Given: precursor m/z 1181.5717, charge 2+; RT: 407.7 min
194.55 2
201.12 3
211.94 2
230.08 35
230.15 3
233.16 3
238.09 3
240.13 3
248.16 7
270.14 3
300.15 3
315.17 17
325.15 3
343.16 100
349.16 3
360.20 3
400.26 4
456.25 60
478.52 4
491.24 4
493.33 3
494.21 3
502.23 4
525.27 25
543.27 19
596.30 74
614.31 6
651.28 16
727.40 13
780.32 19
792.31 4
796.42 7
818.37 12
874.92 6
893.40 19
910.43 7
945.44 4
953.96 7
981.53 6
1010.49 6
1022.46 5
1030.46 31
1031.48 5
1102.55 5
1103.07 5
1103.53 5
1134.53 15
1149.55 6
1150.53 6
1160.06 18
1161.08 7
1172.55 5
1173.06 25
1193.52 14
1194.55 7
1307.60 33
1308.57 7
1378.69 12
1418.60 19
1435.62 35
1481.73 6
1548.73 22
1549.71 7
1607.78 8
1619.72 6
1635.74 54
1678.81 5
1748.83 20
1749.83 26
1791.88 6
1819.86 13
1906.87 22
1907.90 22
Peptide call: [Carbamyl]-DALLSALSIQNYHLEC[Carbamidomethyl]NETK
Est. probability: 0.99
Could also be: n/a
Elemental formula: C100H160N28O36S
Calculated mass: 2361.1271 Da
Explained intensity: 76%
Taxon: Homo sapiens
Neutral mass: 2361.129 Da
Order not shown by the fragments: Q10-N11, N17-E18, T19-K20
Marked peaks: y2 = 248.16, y4 = 491.24, y5 = 651.28, y6 = 780.32, y7 = 893.40, y8 = 1030.46, y9 = 1193.52, y11 = 1435.62, y12 = 1548.73, y13 = 1635.74, y13^2 = 818.37, y14 = 1748.83, y14^2 = 874.92, y15 = 1819.86, y15^2 = 910.43, y16 = 1906.87, y16^2 = 953.96, y17^2 = 1010.49, y19^2 = 1102.55, b2 = 230.08, b3 = 343.16, b4 = 456.25, b5 = 543.27, b6 = 614.31, b7 = 727.40, y2-H2O = 230.15, y11-NH3 = 1418.60, y16-NH3^2 = 945.44, b3-H2O = 325.15, b5-H2O = 525.27, b6-H2O = 596.30, b8-H2O = 796.42, a3 = 315.17, precursor-H2O^2 = 1172.55, precursor-NH3^2 = 1173.06, LS internal = 201.12, y14 iso1 = 1749.83

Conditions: This sample is of Homo sapiens origin. Sample details: material: cell lysate tryptic digest; method: 1D RP UHPLC-MS/MS, 600 min gradient. Proteolysis was carried out with trypsin. The spectra were recorded with HCD fragmentation.